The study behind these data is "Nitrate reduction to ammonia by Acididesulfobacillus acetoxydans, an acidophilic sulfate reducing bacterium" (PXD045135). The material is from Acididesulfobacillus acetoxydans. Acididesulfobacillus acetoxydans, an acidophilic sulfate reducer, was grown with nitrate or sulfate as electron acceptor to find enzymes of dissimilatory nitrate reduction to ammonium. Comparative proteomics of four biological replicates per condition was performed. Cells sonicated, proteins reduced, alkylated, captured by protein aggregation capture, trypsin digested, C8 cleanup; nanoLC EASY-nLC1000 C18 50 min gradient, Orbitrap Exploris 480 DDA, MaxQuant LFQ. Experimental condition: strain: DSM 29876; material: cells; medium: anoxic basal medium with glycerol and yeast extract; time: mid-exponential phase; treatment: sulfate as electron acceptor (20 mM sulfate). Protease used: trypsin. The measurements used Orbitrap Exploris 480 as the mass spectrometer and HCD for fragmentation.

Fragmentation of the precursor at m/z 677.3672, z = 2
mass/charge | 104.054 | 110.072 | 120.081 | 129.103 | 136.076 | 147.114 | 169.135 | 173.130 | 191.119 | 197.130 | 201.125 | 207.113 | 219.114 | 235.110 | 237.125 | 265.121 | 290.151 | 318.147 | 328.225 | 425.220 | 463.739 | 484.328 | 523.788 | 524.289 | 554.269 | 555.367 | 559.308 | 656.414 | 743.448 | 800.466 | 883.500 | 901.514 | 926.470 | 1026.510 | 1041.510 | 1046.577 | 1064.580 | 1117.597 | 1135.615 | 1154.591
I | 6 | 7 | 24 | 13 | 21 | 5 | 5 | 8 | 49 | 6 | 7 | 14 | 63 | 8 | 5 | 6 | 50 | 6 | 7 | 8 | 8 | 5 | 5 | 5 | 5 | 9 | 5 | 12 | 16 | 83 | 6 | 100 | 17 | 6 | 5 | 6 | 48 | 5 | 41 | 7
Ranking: {"AFAYTGSTARPVL": 0.99}
Calculated mass: 1352.7089 Da; Explained intensity: 86%; Bonds covered: 9 of 12; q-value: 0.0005; Protein match: Electron transfer flavoprotein subunit alpha (DEACI_0460, A0A8S0WVS4); Termini: one end was not made by the enzyme
Annotation: 328.225: y3, 484.328: y4, 555.367: y5, 656.414: y6, 743.448: y7, 800.466: y8, 901.514: y9, 1064.580: y10, 1135.615: y11, 219.114: b2, 290.151: b3, 554.269: b5, 1026.510: b10, 883.500: y9-H2O, 1046.577: y10-H2O, 523.788: y10-H2O 2+, 1117.597: y11-H2O, 559.308: y11-H2O 2+, 191.119: a2, 169.135: int. PV-CO, 197.130: int. PV, 207.113: int. AY-CO, 235.110: int. AY, 237.125: int. YT-CO, 265.121: int. YT, 120.081: Imm-F, 136.076: Imm-Y, 524.289: y10-H2O 2+ iso1